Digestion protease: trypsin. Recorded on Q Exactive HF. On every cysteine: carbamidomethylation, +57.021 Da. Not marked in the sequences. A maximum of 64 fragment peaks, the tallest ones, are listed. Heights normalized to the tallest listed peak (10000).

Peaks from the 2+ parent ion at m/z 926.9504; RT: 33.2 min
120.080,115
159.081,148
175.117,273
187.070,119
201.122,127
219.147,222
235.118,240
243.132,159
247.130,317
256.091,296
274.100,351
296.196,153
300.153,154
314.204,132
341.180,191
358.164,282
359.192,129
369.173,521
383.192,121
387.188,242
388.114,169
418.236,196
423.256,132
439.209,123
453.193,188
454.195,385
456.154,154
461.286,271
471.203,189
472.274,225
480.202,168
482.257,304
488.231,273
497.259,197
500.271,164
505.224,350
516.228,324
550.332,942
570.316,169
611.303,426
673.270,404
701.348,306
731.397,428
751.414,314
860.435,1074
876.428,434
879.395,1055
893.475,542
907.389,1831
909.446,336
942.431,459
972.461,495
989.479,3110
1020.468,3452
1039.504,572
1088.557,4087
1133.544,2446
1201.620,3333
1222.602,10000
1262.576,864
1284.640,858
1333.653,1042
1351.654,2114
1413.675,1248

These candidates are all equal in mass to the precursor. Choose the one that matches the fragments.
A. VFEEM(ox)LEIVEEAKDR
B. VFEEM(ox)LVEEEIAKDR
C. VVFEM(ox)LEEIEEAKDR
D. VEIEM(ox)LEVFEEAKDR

Option B. b and y ions matched to peaks: 5 for A, 8 for B, 4 for C and 3 for D.

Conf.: high, 99%
Annotation:
120.080	imm F
175.117	y1
219.147	a2
418.236	y3
505.224	b4
731.397	y6
860.435	y7
972.461	y8-NH3
989.479	y8
1088.557	y9
1201.620	y10